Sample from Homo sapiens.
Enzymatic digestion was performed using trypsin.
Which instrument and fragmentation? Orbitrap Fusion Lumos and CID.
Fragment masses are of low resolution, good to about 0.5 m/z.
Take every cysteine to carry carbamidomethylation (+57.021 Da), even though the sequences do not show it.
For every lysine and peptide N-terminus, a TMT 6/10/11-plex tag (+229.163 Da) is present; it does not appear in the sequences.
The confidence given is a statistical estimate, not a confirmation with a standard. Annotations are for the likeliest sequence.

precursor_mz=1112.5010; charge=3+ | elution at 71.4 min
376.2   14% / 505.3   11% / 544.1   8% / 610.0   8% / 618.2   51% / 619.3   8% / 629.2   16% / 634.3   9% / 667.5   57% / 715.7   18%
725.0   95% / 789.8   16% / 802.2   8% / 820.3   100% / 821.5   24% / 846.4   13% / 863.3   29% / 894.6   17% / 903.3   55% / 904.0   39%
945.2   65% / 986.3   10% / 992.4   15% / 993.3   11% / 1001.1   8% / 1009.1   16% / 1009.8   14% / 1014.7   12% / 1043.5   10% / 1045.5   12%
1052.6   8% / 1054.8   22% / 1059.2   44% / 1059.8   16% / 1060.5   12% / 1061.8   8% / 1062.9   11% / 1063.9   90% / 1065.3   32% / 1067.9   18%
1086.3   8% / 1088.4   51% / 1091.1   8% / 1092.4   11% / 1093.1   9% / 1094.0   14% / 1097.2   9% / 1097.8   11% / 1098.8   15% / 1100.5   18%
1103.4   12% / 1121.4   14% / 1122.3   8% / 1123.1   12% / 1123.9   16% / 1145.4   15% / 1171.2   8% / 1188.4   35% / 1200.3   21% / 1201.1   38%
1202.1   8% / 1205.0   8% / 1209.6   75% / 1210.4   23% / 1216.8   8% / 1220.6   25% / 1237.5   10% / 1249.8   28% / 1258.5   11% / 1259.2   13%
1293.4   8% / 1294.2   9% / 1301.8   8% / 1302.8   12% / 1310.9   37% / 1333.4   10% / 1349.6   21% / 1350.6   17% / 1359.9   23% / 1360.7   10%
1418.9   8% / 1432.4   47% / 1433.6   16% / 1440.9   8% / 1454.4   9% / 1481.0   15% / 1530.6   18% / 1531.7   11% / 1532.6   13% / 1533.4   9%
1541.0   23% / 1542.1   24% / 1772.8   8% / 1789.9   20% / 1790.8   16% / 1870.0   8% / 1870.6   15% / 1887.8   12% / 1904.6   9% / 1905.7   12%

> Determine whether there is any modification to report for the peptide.
Yes. Modification list: phosphorylation on T15.

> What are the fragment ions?
820.3,b6
725.0,b11 2+
1209.6,y18-H3PO4 2+
945.2,y21 3+ or b15-H3PO4 2+
667.5,b10 2+
903.3,b14 2+
1088.4,b8-NH3
618.2,b4
1310.9,y20-H3PO4 2+
1188.4,b19-H3PO4 2+
863.3,y5
1220.6,y8
1359.9,y20 2+
1349.6,y9
1530.6,y10
1350.6,y9 isotope
1059.8,y15 2+
789.8,b12 2+
1098.8,b17-H2O 2+
1481.0,b23 2+
992.4,y6
376.2,y1
1121.4,y7
846.4,y5-NH3 or b13 2+
1103.4,y7-H2O
1302.8,b21-H3PO4 2+
1887.8,y13
993.3,y6 isotope
1531.7,y10 isotope
1258.5,y18 2+
505.3,y2
1333.4,b10
634.3,y3
619.3,b4 isotope
802.2,b6-H2O
1122.3,y7 isotope
1418.9,y22-H3PO4 2+
610.0,b9 2+

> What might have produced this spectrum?
TATDSDERIDDEIDT(ph)EVEETQEEK, 99%

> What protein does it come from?
Zinc finger CCCH domain-containing protein 8 (ZC3H8, Q8N5P1), residues 18 to 41.

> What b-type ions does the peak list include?
b4, b6, b9, b10, b11, b12, b14 and b23.